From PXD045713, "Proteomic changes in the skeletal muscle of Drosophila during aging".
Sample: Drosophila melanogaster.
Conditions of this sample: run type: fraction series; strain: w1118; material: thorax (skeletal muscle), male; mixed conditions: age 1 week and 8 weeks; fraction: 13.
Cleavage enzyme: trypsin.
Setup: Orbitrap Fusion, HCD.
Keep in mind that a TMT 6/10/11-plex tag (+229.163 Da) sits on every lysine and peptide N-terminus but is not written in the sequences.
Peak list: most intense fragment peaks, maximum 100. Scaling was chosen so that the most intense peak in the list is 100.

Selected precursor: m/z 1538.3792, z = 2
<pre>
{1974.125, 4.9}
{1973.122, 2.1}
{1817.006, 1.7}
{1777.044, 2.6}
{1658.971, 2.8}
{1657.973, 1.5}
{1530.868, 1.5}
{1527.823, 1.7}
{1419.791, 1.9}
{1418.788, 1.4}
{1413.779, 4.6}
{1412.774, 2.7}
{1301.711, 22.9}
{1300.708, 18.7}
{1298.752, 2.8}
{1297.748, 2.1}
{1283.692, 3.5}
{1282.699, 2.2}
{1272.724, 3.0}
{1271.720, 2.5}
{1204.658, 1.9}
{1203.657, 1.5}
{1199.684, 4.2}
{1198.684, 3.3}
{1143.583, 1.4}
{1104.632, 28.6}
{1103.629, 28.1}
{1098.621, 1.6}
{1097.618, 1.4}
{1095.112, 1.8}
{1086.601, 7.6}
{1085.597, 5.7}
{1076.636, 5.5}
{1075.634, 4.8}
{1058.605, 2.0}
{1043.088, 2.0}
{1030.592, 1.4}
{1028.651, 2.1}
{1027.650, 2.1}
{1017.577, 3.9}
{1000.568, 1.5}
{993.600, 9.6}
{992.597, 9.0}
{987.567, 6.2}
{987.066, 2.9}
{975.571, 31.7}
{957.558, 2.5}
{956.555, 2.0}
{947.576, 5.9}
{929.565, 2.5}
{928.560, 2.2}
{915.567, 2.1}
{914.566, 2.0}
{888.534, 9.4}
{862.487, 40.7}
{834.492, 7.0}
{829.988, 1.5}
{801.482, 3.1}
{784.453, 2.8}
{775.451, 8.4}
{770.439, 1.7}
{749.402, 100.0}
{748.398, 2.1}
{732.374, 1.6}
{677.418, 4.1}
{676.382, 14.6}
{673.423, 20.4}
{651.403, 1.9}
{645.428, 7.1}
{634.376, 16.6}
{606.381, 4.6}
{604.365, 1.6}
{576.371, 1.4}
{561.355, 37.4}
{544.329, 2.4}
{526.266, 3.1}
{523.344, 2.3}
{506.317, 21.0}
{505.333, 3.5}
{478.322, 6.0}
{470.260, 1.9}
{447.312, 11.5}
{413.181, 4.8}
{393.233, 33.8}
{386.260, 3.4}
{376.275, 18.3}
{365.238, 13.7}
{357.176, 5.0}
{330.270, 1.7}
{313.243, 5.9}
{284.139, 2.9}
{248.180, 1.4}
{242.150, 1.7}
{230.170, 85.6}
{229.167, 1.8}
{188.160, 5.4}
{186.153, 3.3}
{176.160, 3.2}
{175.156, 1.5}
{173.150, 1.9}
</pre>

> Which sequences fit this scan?
YLQDLLQPAFKPWELVDNAK
Conf.: almost certain, 99%
Alternatives: none

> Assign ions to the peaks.
  230.170 whole tag
  242.150 int. LQ
  284.139 int. PW
  357.176 int. LQD
  365.238 a1+
  376.275 y1+
  393.233 b1+
  413.181 int. PWE
  447.312 y2+
  470.260 int. LQDL
  478.322 a2+
  505.333 int. FK
  506.317 b2+
  526.266 int. PWEL
  544.329 y3-NH3+
  561.355 y3+
  576.371 int. AFK
  606.381 a3+
  634.376 b3+
  673.423 int. PAFK
  676.382 y4+
  732.374 b4-NH3+
  749.402 b4+
  770.439 int. KPWE
  775.451 y5+
  834.492 a5+
  862.487 b5+
  888.534 y6+
  947.576 a6+
  956.555 int. PAFKPW
  957.558 b6-H2O+
  975.571 b6+
  987.066 y13++
  987.567 y13++ iso1
  1017.577 y7+
  1075.634 a7+
  1076.636 a7+ iso1
  1086.601 b7-NH3+
  1103.629 b7+
  1104.632 b7+ iso1
  1203.657 y8+
  1204.658 y8+ iso1
  1271.720 b9+
  1272.724 b9+ iso1
  1282.699 y9-H2O+
  1283.692 y9-NH3+
  1300.708 y9+
  1301.711 y9+ iso1
  1418.788 b10+
  1419.791 b10+ iso1
  1657.973 y10+
  1658.971 y10+ iso1
  1973.122 y13+
  1974.125 y13+ iso1

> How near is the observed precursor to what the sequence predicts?
The calculated m/z comes out at 1538.3779, for an error of +0.8 ppm.

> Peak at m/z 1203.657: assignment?
For m/z 1203.657, the assignment is y8+: the last 8 residues (WELVDNAK), charge 1+.